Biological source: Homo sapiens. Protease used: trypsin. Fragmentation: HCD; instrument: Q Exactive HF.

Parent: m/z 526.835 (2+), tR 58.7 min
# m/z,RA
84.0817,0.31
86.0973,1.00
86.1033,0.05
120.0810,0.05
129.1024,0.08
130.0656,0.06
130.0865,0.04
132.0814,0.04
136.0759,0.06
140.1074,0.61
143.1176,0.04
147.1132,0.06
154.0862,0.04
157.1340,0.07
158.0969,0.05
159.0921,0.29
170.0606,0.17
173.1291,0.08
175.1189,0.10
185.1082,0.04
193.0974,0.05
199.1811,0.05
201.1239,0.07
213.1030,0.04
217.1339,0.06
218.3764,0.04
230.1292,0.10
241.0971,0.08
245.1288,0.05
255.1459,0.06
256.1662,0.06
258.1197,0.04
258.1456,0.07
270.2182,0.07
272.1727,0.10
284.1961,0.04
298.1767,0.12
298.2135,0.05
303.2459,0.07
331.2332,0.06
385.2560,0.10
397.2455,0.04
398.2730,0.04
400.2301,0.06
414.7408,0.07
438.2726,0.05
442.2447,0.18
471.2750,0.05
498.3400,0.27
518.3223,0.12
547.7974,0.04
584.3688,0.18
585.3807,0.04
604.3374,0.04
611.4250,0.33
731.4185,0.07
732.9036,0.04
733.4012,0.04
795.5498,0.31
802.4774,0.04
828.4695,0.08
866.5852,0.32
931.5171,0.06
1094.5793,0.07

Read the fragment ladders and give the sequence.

Precursor (2+) at m/z 526.835: neutral mass 1051.655 Da.

y ions: C-terminus first, starting mass water plus a proton (19.018):
y1 175.1189: +156.1011 = R
y2 272.1727: +97.0538 = P
y3 385.2560: +113.0833 = L/I
y4 498.3400: +113.0840 = L/I
y5 611.4250: +113.0850 = L/I
y(n) 795.5498: +184.1248 = a gap that fits A + L/I (order open)
y(n) 866.5852: +71.0354 = A
Last y ion to whole peptide (MH+): 186.08 = W

b ladder, read from the N-terminal end, beginning with a proton (1.007):
b2 258.1197: +257.1124 = a gap that fits A + W, or E + Q (order open)
b(n) 442.2447: +184.1250 = a gap that fits A + L/I (order open)

Partial sequence: WA<184.1250>LLLPR. Mass does not tell L from I, so L stands for either.

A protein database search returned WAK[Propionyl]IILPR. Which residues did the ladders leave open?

K[Propionyl] weighs 184.121, for the gap of 184.1250.
Whole peptide: calculated 1051.654 Da, measured 1051.655.

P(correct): 0.90
Annotated peaks:
ion	m/z
immonium L/I	86.0973
immonium W	159.0921
y(1)	175.1189
a(2)	230.1292
y(2)-NH3	255.1459
internal-AK[Propionyl]	256.1662
b(2)	258.1197
internal-K[Propionyl]I-CO	270.2182
y(2)	272.1727
internal-K[Propionyl]I	298.2135
y(3)	385.2560
y(6)^2+	398.2730
b(3)	442.2447
y(4)	498.3400
parent-NH3^2+	518.3223
y(5)	611.4250
y(6)	795.5498
y(7)	866.5852